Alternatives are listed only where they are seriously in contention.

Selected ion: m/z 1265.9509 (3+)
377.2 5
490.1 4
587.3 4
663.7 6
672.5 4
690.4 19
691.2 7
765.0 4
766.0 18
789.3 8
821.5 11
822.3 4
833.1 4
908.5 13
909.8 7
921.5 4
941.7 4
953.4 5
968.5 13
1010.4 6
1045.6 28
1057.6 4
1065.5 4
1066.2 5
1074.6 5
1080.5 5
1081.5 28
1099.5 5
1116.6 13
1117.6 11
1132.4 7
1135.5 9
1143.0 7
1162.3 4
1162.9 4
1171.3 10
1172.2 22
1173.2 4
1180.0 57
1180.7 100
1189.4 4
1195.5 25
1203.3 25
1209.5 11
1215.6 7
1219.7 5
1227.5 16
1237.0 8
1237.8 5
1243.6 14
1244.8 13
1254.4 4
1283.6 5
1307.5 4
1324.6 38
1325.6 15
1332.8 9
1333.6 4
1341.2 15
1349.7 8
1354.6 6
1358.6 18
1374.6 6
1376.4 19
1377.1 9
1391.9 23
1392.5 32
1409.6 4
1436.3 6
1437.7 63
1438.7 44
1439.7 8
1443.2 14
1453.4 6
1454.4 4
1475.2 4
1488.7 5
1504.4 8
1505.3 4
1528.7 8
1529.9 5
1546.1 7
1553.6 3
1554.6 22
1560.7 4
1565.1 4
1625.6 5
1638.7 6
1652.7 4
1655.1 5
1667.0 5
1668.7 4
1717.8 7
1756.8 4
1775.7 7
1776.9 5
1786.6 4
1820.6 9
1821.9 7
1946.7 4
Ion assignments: y(5) or b(5) at 690.4 | y(12)^2+ at 765.0 | b(6) at 789.3 | y(6) at 821.5 | y(6) M+1 at 822.3 | y(7) at 908.5 | y(8) at 1045.6 | b(8) at 1081.5 | y(9) at 1116.6 | y(9) M+1 at 1117.6 | y(20)-18^2+ at 1171.3 | y(20)^2+ at 1180.0 | b(9) at 1195.5 | b(20)^2+ at 1203.3 | y(10) at 1244.8 | b(10)-17 at 1307.5 | b(10) at 1324.6 | b(10) M+1 at 1325.6 | y(23)^2+ at 1358.6 | b(23)^2+ at 1376.4 | y(11) at 1391.9 | b(11) at 1437.7 | b(11) M+1 at 1438.7 | y(25)^2+ at 1504.4 | b(28)^2+ at 1638.7
Peptide call: [+229.1629]-SGNSDVYENEIPGGQYTNLHFQAHSMGLGSK[+229.1629] (high, 99%)
Intensity explained: 45% | Backbone bonds with an ion: 13 of 30 | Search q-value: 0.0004 | Protein match: Pyruvate carboxylase, mitochondrial (PC, P11498) | Residues: 856-886 | Taxon: Homo sapiens | Precursor neutral mass: 3794.831 Da

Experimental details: The specimen is from Homo sapiens. Proteins were subjected to digestion with trypsin. Instrument: Orbitrap Fusion, CID. The fragment scans are low resolution (about ±0.5 m/z).